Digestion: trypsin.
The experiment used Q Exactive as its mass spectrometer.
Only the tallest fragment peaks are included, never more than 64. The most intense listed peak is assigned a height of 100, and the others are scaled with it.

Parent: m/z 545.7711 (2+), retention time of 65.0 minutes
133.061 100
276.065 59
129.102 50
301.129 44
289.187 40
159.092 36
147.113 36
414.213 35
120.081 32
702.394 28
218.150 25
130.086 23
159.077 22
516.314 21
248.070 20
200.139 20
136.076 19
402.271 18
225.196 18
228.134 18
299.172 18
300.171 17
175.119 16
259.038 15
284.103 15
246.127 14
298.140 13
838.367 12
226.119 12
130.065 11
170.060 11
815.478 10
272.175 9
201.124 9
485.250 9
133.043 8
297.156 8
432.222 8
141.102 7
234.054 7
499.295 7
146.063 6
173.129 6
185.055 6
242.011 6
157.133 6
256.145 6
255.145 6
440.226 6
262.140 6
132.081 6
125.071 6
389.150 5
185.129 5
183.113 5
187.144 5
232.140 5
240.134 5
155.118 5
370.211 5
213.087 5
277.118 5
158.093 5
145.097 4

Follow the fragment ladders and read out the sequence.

Neutral precursor mass: 1089.528 Da, from m/z 545.7711 at charge 2+.

y series, reading in from the C-terminus, initial value water plus a proton (19.018):
y1 147.113: +128.095 = K
y2 218.150: +71.037 = A
y3 289.187: +71.037 = A
y4 402.271: +113.084 = L/I
y5 516.314: +114.043 = N
y6 702.394: +186.080 = W
y7 815.478: +113.084 = L/I
Delta mass, final y ion to intact peptide (MH+): 275.06 = perhaps C(+57.02) + D (order unknown)

The b ladder begins at 1.007 (a proton) and is read from the N-terminus:
b2 276.065: +275.058 = perhaps C(+57.02) + D (order unknown)
b3 389.150: +113.085 = L/I

Together the steps give [275.058 Da]LWNLAAK, with each open stretch written as its mass. L stands for leucine or isoleucine, which have the same mass.

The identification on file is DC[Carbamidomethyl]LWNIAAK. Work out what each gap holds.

DC[Carbamidomethyl] weighs 275.058, for the gap of 275.058.
The peptide's calculated mass is 1089.528 Da.

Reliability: 0.99
Annotated peaks: [(147.11, "y1 +K"), (218.15, "y2 +A"), (289.19, "y3 +A"), (402.27, "y4 +I"), (516.31, "y5 +N"), (702.39, "y6 +W"), (815.48, "y7 +L"), (276.07, "b2 +DC[Carbamidomethyl]"), (389.15, "b3 +L"), (129.10, "y1-H2O"), (130.09, "y1-NH3"), (200.14, "y2-H2O"), (201.12, "y2-NH3"), (248.07, "a2"), (299.17, "int. NIA"), (370.21, "int. NIAA"), (414.21, "int. LWN"), (485.25, "int. WNIA"), (133.04, "imm. C(cam)"), (159.09, "imm. W")]